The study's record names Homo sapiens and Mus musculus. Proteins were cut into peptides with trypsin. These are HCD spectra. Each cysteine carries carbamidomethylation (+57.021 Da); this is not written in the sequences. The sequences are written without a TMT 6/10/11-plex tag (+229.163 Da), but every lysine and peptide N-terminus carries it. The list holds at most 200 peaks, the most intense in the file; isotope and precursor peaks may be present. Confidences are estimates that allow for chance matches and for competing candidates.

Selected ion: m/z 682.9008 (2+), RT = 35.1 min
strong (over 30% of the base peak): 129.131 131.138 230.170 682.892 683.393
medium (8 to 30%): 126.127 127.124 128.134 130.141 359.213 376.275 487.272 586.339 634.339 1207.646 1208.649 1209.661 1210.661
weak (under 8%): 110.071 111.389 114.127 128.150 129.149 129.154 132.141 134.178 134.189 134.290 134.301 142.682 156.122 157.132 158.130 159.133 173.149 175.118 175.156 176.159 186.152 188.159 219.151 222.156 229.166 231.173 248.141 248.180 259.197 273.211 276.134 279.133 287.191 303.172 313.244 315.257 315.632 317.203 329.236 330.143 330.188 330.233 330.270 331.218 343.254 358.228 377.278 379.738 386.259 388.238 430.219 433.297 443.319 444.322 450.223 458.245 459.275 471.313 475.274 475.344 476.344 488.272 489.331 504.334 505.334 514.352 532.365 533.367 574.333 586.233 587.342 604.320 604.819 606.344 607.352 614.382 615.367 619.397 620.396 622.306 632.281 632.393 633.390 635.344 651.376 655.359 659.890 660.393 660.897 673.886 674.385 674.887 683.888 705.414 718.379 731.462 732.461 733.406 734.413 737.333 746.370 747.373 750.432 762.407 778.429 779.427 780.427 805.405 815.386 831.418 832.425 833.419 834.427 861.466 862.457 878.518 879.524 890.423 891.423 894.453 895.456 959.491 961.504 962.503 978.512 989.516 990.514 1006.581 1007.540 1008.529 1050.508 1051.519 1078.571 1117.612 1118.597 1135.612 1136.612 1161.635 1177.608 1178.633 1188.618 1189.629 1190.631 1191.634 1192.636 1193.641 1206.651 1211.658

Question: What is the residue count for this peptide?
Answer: The peptide is 7 residues long.

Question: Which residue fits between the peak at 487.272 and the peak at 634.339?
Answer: Taking the difference yields 147.067, in agreement with phenylalanine (F), residue mass 147.068.

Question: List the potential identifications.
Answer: EQFVQQK (prob. 99%)

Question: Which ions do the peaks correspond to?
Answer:
tag reporter	126.127
tag reporter	127.124
tag reporter	128.134
tag reporter	129.131
tag reporter	130.141
tag reporter	131.138
tag reporter M+1	132.141
whole tag	230.170
whole tag M+1	231.173
a1	331.218
b1	359.213
y1	376.275
y1 M+1	377.278
a2	459.275
b2	487.272
b2 M+1	488.272
y2	504.334
y2 M+1	505.334
a3	606.344
a3 M+1	607.352
y3-H2O	614.382
y3-NH3	615.367
y3	632.393
y3 M+1	633.390
b3	634.339
b3 M+1	635.344
prec-NH3++	674.385
prec-NH3++ M+1	674.887
a4	705.414
y4	731.462
y4 M+1	732.461
b4	733.406
b4 M+1	734.413
b5	861.466
b6	989.516
b6 M+1	990.514
y6	1006.581

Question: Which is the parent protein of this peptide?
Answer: Golgin subfamily A member 3 (Golga3, P55937, Mus musculus), residues 839 to 845.

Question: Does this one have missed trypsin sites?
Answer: No.